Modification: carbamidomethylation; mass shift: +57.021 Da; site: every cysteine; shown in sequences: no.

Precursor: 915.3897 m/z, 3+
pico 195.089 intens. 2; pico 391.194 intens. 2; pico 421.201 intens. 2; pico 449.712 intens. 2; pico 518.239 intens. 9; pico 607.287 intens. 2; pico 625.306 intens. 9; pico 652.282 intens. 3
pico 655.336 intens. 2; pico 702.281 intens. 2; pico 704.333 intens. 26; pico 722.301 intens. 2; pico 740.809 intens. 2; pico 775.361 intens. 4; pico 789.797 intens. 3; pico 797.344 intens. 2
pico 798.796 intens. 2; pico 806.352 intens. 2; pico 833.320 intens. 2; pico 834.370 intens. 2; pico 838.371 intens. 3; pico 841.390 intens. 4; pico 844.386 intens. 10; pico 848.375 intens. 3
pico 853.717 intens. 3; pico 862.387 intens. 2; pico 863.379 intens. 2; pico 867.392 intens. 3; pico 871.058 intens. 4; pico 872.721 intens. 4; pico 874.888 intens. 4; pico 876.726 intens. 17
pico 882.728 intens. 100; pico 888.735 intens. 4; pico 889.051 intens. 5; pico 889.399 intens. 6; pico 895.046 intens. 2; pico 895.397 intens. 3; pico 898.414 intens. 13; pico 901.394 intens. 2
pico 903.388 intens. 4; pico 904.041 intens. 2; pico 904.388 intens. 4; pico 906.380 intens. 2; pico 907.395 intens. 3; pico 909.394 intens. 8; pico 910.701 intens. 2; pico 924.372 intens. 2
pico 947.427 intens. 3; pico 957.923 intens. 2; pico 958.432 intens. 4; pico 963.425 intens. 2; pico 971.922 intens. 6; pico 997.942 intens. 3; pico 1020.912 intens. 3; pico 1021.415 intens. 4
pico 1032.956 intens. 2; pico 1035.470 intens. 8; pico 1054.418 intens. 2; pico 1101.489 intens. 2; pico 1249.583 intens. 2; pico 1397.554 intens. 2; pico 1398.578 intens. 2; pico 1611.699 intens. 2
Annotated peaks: int. HG at 195.089 | y9 2+ at 421.201 | y10 2+ at 449.712 | y11 2+ at 518.239 | y7 at 607.287 | y13 2+ at 625.306 | b6-H3PO4 at 652.282 | y8 at 704.333 | y16 2+ at 775.361 | b14-H2O 2+ at 789.797 | b14 2+ at 798.796 | b15-H3PO4 2+ at 806.352 | y9 at 841.390 | b16-H3PO4 2+ at 874.888 | prec-H3PO4 3+ at 882.728 | y18-NH3 2+ at 895.397 | y10 at 898.414 | b17-H3PO4 2+ at 903.388 | prec-H2O 3+ at 909.394 | y19 2+ at 947.427 | b18-H3PO4 2+ at 971.922 | y20 2+ at 997.942 | b18 2+ at 1020.912 | b18 2+ isotope at 1021.415 | y21-NH3 2+ at 1032.956 | y11 at 1035.470 | y22-NH3 2+ at 1101.489 | b13-H3PO4 at 1397.554 | b15-H3PO4 at 1611.699
Best candidate: DS[Phospho]SRHSTSQEGQDTIHGHPGSSSGGR
Probability correct: 30%
Not ruled out: DSS[Phospho]RHSTSQEGQDTIHGHPGSSSGGR (confidence 30%); DSSRHS[Phospho]TSQEGQDTIHGHPGSSSGGR (confidence 25%); DSSRHST[Phospho]SQEGQDTIHGHPGSSSGGR (confidence 5%)
Species: Homo sapiens

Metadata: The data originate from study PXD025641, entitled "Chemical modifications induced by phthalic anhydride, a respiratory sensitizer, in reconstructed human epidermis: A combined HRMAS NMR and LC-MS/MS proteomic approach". The specimen is from Homo sapiens. Protease used: trypsin. Recorded on Q Exactive HF.